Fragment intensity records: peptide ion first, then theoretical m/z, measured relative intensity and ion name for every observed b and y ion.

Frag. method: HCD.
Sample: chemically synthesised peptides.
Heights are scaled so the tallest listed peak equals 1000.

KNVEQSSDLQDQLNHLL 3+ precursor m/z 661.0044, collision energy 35
132.102 (150) "y1"
243.145 (80) "b2"
245.186 (120) "y2"
342.214 (270) "b3"
382.245 (210) "y3"
471.256 (210) "b4"
496.288 (210) "y4"
599.315 (180) "b5"
609.372 (140) "y5"
686.347 (120) "b6"
737.430 (70) "y6"
773.379 (50) "b7"
852.457 (330) "y7"
888.406 (1000) "b8"
980.516 (120) "y8"
1001.490 (220) "b9"

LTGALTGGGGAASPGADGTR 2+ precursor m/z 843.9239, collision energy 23
215.139 (90) "b2"
333.188 (220) "y3"
343.198 (290) "b4"
448.215 (80) "y4"
456.282 (230) "b5"
557.329 (90) "b6"
614.351 (100) "b7"
672.829 (150) "y16^2"
673.326 (1000) "y7"
736.858 (180) "y18^2"
760.358 (510) "y8"
787.382 (120) "y19^2"
831.396 (340) "y9"
856.452 (130) "b11"
902.433 (80) "y10"
927.489 (140) "b12"
959.454 (140) "y11"
1014.521 (200) "b13"
1016.476 (180) "y12"
1073.497 (200) "y13"
1130.518 (670) "y14"
1231.566 (840) "y15"
1344.650 (100) "y16"

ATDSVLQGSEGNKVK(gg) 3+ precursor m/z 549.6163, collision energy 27
173.092 (490) "b2"
261.156 (590) "y1"
360.224 (150) "y2"
375.151 (160) "b4"
466.743 (120) "y8^2"
474.219 (250) "b5"
488.319 (140) "y3"
530.773 (220) "y9^2"
587.304 (410) "b6"
602.362 (240) "y4"
659.383 (670) "y5"
680.365 (200) "y12^2"
737.878 (390) "y13^2"
788.426 (430) "y6"
875.458 (260) "y7"
932.480 (1000) "y8"
1060.538 (220) "y9"

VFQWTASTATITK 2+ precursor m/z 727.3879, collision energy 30
147.113 (90) "y1"
247.144 (400) "b2"
248.160 (210) "y2"
361.245 (100) "y3"
375.203 (490) "b3"
462.292 (180) "y4"
533.329 (120) "y5"
540.290 (10) "y10^2"
561.282 (90) "b4"
604.320 (30) "y11^2"
634.377 (170) "y6"
662.330 (10) "b5"
721.409 (490) "y7"
733.367 (10) "b6"
792.446 (620) "y8"
893.494 (1000) "y9"
1079.573 (940) "y10"
1207.632 (180) "y11"
1354.700 (30) "y12"